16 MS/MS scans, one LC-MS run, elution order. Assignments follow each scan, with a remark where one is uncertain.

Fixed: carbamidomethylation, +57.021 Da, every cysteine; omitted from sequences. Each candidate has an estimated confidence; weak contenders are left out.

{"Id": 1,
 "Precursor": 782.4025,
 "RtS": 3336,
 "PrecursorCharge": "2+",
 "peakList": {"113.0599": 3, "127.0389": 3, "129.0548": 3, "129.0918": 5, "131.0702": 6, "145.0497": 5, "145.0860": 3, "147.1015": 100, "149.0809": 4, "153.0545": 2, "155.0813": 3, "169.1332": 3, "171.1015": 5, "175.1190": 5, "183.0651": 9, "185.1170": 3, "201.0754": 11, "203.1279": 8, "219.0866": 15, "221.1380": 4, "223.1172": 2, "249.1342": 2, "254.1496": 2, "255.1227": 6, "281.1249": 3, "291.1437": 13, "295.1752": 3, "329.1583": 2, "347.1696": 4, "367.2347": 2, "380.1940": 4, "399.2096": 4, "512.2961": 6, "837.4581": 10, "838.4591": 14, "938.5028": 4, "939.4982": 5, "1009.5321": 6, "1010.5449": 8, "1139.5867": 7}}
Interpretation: GNGPVEATPIDISHR picked at isotope +1 (85%)
PTMs: none; Molecular formula: C66H107N21O23
Annotation: y1 at 175.1190 | y3 at 399.2096 | y4 at 512.2961 | y7 at 837.4581 | y8 at 938.5028 | y9 at 1009.5321 | y7 13C at 838.4591 | y8 13C at 939.4982

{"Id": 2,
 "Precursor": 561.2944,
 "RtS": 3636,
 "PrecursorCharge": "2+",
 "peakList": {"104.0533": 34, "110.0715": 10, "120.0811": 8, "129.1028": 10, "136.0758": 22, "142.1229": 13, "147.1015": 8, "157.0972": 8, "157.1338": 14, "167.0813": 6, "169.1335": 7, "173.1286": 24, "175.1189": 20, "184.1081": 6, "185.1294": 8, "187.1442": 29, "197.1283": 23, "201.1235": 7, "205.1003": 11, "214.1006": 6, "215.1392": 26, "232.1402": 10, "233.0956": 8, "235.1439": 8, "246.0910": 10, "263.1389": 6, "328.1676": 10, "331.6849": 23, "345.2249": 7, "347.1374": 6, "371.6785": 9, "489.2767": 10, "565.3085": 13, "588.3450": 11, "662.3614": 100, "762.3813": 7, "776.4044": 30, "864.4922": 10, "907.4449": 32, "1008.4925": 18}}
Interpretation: ITMNPGYIGR (99%)
PTMs: none; Molecular formula: C49H80N14O14S; Precursor error: +3.9 ppm
Annotation: y1 at 175.1189 | y2 at 232.1402 | y3 at 345.2249 | y5 at 565.3085 | y6 at 662.3614 | y6^2 at 331.6849 | y7 at 776.4044 | y8 at 907.4449 | y9 at 1008.4925 | b2 at 215.1392 | b2-18 at 197.1283 | b3-18 at 328.1676 | a2 at 187.1442 | internal TM-28 at 205.1003 | internal TM at 233.0956 | internal MN at 246.0910 | internal TMN at 347.1374 | immonium M at 104.0533 | immonium Y at 136.0758

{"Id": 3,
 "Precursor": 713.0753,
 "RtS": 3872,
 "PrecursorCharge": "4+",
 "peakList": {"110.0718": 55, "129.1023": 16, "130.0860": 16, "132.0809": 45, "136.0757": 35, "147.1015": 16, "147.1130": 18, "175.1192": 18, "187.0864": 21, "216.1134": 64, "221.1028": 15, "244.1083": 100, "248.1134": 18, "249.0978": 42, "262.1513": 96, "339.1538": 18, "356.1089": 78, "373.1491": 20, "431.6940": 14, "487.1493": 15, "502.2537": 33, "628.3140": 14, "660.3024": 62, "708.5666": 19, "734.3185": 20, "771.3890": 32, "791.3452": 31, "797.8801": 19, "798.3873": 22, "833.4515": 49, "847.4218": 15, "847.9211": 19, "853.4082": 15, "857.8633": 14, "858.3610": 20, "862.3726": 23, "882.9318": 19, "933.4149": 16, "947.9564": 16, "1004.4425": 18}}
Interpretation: QHM[+15.9949]SASYSSGLASHEAALAAAGGHYDSR picked at isotope +1 (90%)
PTMs: oxidation on M3; Molecular formula: C118H178N38O43S
Annotation: y1 at 175.1192 | y2 at 262.1513 | y5^2 at 339.1538 | y6 at 734.3185 | y7 at 791.3452 | y8 at 862.3726 | y8^2 at 431.6940 | y9 at 933.4149 | y10 at 1004.4425 | y16-18^2 at 797.8801 | b2-18 at 248.1134 | b2-17 at 249.0978 | b17-17^2 at 857.8633 | p-17^4 at 708.5666 | immonium H at 110.0718 | immonium Y at 136.0757 | y16-18^2 13C at 798.3873 | b17-17^2 13C at 858.3610

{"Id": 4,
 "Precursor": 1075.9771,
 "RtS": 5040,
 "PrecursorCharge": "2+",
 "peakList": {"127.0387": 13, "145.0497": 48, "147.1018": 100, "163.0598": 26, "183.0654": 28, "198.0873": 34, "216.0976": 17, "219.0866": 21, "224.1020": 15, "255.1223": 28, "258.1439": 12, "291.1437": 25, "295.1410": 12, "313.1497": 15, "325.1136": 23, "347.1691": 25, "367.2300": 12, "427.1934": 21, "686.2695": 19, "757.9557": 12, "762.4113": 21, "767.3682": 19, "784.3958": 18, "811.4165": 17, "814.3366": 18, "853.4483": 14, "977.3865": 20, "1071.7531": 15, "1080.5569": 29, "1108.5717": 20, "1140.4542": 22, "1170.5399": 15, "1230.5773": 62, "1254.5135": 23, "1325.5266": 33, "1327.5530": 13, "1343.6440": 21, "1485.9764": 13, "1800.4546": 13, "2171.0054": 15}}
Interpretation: GASAPTNNLANYYGACSYEK (75%); SASAPANNLANYYGACSYEK (10%)
The evidence is split between these peptides.
Annotation for the leading candidate: y5 at 686.2695 | y7 at 814.3366 | y8 at 977.3865 | y9 at 1140.4542 | y10 at 1254.5135 | y11 at 1325.5266 | b3 at 216.0976 | y2-18 at 258.1439 | b3-18 at 198.0873 | internal PTN at 313.1497

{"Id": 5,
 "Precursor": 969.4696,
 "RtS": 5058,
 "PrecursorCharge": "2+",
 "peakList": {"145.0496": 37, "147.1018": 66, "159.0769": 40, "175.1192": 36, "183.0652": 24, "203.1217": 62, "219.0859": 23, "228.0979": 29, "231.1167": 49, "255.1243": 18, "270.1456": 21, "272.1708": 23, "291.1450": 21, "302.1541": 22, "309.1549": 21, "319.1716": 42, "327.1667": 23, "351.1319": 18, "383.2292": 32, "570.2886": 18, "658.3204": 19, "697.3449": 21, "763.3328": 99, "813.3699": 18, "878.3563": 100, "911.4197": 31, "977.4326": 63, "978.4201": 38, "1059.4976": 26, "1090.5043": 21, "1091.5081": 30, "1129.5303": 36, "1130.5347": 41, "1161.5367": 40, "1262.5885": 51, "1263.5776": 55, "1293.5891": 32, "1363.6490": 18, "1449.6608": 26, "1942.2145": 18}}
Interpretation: MVASTSVTALVN[+0.9840]GGQSDSGR (99%)
PTMs: deamidation on N12; Molecular formula: C77H132N24O32S; Precursor error: +4.4 ppm
Annotation: y1 at 175.1192 | y3 at 319.1716 | y8 at 763.3328 | y9 at 878.3563 | y10 at 977.4326 | y11 at 1090.5043 | y12 at 1161.5367 | y13 at 1262.5885 | b2 at 231.1167 | b3 at 302.1541 | b7-18 at 658.3204 | a2 at 203.1217 | internal AS at 159.0769

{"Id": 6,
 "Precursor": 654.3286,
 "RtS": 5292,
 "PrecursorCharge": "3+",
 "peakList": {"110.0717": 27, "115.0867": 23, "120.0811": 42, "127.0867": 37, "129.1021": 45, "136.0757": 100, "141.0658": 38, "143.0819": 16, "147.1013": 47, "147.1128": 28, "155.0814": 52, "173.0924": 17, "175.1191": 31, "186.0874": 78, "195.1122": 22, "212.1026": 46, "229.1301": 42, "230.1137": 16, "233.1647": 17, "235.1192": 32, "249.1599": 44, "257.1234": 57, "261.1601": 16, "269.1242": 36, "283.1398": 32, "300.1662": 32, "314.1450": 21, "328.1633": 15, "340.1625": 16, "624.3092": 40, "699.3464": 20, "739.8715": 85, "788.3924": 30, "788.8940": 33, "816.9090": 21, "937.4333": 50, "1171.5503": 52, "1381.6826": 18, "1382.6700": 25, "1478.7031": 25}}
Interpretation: GGAAAGPPPLPHPTDFSTNR picked at isotope +1 (99%)
PTMs: none; Molecular formula: C86H130N26O27
Annotation: y1 at 175.1191 | y5 at 624.3092 | y8 at 937.4333 | y10 at 1171.5503 | y12 at 1381.6826 | y13^2 at 739.8715 | y14^2 at 788.3924 | y15^2 at 816.9090 | b3 at 186.0874 | b4 at 257.1234 | b5 at 328.1633 | a4 at 229.1301 | a5 at 300.1662 | immonium H at 110.0717 | immonium F at 120.0811 | y14^2 13C at 788.8940

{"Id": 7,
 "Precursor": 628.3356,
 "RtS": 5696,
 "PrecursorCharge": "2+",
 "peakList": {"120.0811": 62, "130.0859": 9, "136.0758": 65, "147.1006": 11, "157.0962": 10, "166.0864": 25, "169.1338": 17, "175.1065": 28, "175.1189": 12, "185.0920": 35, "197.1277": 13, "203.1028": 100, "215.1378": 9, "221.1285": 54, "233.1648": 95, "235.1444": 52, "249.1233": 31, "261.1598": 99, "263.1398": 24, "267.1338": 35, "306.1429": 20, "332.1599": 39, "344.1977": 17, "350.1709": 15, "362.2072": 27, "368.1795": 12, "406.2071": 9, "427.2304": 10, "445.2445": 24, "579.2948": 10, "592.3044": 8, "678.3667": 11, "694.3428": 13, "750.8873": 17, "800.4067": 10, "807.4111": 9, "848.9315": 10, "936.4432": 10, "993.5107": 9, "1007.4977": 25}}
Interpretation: none found

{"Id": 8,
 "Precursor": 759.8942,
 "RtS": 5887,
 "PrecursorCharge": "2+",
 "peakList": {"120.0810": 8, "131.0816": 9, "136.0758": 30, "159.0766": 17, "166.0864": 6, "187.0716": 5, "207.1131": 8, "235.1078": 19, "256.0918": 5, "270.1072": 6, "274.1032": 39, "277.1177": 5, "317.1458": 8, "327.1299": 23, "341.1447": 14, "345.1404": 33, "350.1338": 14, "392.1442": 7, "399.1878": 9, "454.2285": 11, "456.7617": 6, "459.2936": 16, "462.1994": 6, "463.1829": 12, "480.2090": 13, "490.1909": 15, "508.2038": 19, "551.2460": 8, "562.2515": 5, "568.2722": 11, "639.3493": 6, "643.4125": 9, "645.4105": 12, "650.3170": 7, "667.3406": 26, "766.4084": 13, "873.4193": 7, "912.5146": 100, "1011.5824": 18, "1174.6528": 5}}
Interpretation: SADAYVPGDAINVVK (99%)
PTMs: none; Molecular formula: C67H107N17O23; Precursor error: +0.8 ppm
Annotation: y4 at 459.2936 | y6 at 643.4125 | y9 at 912.5146 | y9^2 at 456.7617 | y10 at 1011.5824 | y11 at 1174.6528 | b2 at 159.0766 | b3 at 274.1032 | b4 at 345.1404 | b5 at 508.2038 | b3-18 at 256.0918 | b4-18 at 327.1299 | b5-18 at 490.1909 | a2 at 131.0816 | a4 at 317.1458 | a5 at 480.2090 | internal AD at 187.0716 | internal AY-28 at 207.1131 | internal AY at 235.1078 | internal PGD at 270.1072 | internal PGDA at 341.1447 | internal DAY at 350.1338 | internal PGDAI at 454.2285 | internal PGDAIN at 568.2722 | immonium Y at 136.0758

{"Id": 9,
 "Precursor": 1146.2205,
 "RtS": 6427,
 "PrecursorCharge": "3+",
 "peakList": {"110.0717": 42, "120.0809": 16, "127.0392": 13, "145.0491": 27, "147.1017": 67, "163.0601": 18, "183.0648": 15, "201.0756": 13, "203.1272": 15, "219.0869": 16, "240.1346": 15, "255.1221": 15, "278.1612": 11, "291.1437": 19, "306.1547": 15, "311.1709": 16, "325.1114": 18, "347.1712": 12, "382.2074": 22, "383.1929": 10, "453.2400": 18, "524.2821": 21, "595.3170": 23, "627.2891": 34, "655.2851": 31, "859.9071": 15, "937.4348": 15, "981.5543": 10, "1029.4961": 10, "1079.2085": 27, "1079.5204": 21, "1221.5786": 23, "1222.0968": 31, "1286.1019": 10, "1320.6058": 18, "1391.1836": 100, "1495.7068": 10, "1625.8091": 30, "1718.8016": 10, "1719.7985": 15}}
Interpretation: SDFPAHPIEPRPPAPGGQYTPNTAPFAGSSESR picked at isotope +1 (60%)
Annotation: y9 at 937.4348 | y13 at 1320.6058 | y24^2 at 1221.5786 | y25^2 at 1286.1019 | y27^2 at 1391.1836 | y30^3 at 1029.4961 | b6 at 655.2851 | b14-17 at 1495.7068 | a6 at 627.2891 | internal PAH at 306.1547 | immonium H at 110.0717 | immonium F at 120.0809

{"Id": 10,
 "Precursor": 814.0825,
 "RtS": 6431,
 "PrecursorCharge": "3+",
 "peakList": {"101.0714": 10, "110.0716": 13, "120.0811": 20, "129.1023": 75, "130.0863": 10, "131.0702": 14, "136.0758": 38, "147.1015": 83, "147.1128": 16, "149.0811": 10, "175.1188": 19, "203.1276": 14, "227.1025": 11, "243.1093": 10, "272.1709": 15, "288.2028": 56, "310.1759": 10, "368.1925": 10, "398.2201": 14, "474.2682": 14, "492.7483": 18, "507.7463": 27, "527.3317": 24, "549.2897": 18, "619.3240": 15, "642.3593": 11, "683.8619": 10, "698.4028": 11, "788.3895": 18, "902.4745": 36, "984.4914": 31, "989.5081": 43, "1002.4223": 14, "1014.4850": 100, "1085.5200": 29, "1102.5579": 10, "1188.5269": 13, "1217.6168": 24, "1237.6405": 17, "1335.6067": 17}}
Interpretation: FRPTPVN[+0.9840]GNIASVAPEAQDADLR picked at isotope +1 (75%); FRPTPVNGN[+0.9840]IASVAPEAQDADLR picked at isotope +1 (15%)
Annotation for the leading candidate: y1 at 175.1188 | y2 at 288.2028 | y4 at 474.2682 | y7 at 788.3895 | y9 at 1014.4850 | y9^2 at 507.7463 | y10 at 1085.5200 | b6 at 698.4028 | b9 at 984.4914 | b9^2 at 492.7483 | b10^2 at 549.2897 | b12-18 at 1237.6405 | b12-18^2 at 619.3240 | internal PE at 227.1025 | immonium Q at 101.0714 | immonium F at 120.0811

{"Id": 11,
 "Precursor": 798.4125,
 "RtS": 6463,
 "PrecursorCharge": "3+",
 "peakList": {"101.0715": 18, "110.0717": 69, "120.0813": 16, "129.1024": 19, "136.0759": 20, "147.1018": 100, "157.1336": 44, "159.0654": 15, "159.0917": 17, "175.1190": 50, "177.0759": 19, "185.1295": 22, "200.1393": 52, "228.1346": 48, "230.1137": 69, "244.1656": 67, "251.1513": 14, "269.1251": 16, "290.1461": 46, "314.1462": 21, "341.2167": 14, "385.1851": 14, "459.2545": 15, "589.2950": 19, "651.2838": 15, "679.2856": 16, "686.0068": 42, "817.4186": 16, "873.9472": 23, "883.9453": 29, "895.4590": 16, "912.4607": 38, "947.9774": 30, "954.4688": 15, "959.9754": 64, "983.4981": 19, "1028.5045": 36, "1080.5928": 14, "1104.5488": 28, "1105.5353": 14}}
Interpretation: LAGGGAAAGPPDRDWQ[+0.9840]AVLESQPK picked at isotope +1 (50%)
Annotation: y2 at 244.1656 | y4 at 459.2545 | y15^2 at 883.9453 | y16^2 at 912.4607 | y17^2 at 947.9774 | y18^2 at 983.4981 | y22^2 at 1104.5488 | b2 at 185.1295 | y1-18 at 129.1024 | a2 at 157.1336 | immonium Q at 101.0715 | immonium W at 159.0917

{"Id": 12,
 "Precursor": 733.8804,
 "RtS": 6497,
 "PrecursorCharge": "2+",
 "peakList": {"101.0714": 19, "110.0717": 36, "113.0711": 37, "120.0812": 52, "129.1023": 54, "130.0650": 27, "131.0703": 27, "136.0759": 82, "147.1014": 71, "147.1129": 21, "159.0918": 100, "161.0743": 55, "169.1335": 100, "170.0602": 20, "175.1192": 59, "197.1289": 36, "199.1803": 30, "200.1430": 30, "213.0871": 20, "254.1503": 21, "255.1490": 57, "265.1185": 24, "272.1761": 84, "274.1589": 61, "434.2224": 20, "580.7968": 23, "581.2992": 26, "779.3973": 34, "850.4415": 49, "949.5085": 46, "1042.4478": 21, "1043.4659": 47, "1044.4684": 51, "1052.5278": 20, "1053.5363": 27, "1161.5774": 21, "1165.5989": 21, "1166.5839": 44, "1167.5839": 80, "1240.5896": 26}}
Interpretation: WLNGSLNTEYLR picked at isotope +1 (70%)
Annotation: y1 at 175.1192 | y9 at 1052.5278 | y10 at 1166.5839 | a2 at 272.1761 | immonium Y at 136.0759 | immonium W at 159.0918 | y9 13C at 1053.5363 | y10 13C at 1167.5839

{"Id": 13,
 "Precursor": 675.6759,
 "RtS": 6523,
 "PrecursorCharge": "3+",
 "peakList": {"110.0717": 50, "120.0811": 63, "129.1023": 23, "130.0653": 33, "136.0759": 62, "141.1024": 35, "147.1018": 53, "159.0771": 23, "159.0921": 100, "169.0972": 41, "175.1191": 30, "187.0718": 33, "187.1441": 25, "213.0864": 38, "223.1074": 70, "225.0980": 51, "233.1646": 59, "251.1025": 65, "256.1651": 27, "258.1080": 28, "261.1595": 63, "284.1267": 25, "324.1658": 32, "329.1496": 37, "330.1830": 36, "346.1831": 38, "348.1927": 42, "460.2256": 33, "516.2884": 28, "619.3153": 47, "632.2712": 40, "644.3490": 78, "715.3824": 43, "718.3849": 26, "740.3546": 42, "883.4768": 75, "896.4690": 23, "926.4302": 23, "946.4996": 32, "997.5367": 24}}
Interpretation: SHVTSLDWVDPAAGAGIGGGR picked at isotope +2 (99%)
PTMs: none; Molecular formula: C87H135N27O29
Annotation: y1 at 175.1191 | y4 at 346.1831 | y6 at 516.2884 | y8 at 644.3490 | y9 at 715.3824 | y11 at 883.4768 | b2 at 225.0980 | b3 at 324.1658 | b7 at 740.3546 | b8 at 926.4302 | immonium H at 110.0717 | immonium W at 159.0921

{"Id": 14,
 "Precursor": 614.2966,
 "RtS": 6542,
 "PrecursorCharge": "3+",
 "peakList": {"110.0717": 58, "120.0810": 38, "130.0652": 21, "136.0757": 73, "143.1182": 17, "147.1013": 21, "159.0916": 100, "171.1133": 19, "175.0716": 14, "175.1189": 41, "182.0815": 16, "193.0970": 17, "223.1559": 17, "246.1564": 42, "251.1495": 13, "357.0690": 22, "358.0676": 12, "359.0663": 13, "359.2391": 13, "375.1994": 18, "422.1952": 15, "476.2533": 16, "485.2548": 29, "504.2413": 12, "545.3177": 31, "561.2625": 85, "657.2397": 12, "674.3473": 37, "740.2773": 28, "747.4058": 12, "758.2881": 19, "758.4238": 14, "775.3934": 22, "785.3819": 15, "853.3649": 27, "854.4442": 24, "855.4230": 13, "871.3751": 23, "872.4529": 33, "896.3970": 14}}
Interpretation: DSWMHTLPPTLGEEAR picked at isotope +1 (99%)
PTMs: none; Molecular formula: C80H122N22O26S
Annotation: y1 at 175.1189 | y2 at 246.1564 | y3 at 375.1994 | y4 at 504.2413 | y5 at 561.2625 | y6 at 674.3473 | y7 at 775.3934 | y8 at 872.4529 | y9^2 at 485.2548 | b5 at 657.2397 | b6 at 758.2881 | b7 at 871.3751 | y8-18 at 854.4442 | y8-17 at 855.4230 | y9-18^2 at 476.2533 | b6-18 at 740.2773 | b7-18 at 853.3649 | a2 at 175.0716 | internal LG-28 at 143.1182 | internal LG at 171.1133 | immonium H at 110.0717 | immonium W at 159.0916

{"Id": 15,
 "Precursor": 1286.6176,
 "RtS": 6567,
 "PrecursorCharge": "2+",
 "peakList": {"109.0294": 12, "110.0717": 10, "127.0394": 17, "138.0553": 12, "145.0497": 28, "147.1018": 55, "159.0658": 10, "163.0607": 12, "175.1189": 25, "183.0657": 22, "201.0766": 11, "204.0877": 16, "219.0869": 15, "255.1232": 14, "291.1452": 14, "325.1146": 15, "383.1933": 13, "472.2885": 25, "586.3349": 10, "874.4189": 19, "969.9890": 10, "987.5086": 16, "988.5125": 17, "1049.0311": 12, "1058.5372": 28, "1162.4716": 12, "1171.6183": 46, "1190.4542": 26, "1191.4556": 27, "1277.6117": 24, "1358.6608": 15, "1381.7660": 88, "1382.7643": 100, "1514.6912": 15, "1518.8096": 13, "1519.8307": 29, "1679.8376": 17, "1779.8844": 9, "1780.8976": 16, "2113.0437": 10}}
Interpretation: GASMESASATCHPLLAICQNPLSR picked at isotope +1 (90%)
PTMs: only the fixed ones; Molecular formula: C105H175N33O36S3
Annotation: y1 at 175.1189 | y4 at 472.2885 | y5 at 586.3349 | y7 at 874.4189 | y8 at 987.5086 | y9 at 1058.5372 | y10 at 1171.6183 | y12 at 1381.7660 | y13 at 1518.8096 | y15 at 1779.8844 | b12 at 1190.4542 | p-17^2 at 1277.6117 | immonium H at 110.0717 | y8 13C at 988.5125 | b12 13C at 1191.4556 | y12 13C at 1382.7643 | y15 13C at 1780.8976

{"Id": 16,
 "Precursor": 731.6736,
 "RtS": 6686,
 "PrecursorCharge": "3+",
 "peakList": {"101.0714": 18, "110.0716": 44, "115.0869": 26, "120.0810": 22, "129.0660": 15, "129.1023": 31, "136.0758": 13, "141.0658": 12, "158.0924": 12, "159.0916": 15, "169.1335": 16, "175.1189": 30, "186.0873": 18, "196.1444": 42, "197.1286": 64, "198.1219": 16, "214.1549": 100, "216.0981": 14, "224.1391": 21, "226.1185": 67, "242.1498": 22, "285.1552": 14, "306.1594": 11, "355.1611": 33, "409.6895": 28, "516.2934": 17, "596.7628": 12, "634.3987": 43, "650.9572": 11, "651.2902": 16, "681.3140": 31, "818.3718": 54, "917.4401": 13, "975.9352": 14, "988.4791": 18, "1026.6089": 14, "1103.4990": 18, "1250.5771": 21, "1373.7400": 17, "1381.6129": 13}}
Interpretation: QLPQESQMFDAVHNNFMR picked at isotope +1 (99%)
PTMs: none; Molecular formula: C94H142N28O29S2
Annotation: y1 at 175.1189 | y2 at 306.1594 | y5 at 681.3140 | y6 at 818.3718 | y6^2 at 409.6895 | y7 at 917.4401 | y8 at 988.4791 | y9 at 1103.4990 | y10 at 1250.5771 | y11 at 1381.6129 | y16^2 at 975.9352 | y16^3 at 650.9572 | b2 at 242.1498 | y1-17 at 158.0924 | b2-18 at 224.1391 | a1 at 101.0714 | a2 at 214.1549 | internal PQ-28 at 198.1219 | internal SQ at 216.0981 | internal PQ at 226.1185 | internal PQE at 355.1611 | immonium H at 110.0716 | immonium F at 120.0810 | y16^3 13C at 651.2902

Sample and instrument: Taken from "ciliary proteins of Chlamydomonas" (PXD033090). Species sampled: Chlamydomonas reinhardtii. The study asks how different transition zone proteins control the protein composition of cilia in Chlamydomonas reinhardtii. Cilia were isolated from wild type and three transition zone mutants (tctn1, cep290, nphp4) and profiled by label-free proteomics. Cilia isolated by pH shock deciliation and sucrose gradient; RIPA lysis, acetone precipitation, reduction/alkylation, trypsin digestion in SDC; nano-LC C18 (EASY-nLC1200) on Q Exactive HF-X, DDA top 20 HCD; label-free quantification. Recorded for this sample: strain: 21gr (CC-1690, mt+); genotype: wild type; material: cilia. The protein sample was treated with trypsin for digestion. The peptide ions were fragmented by HCD.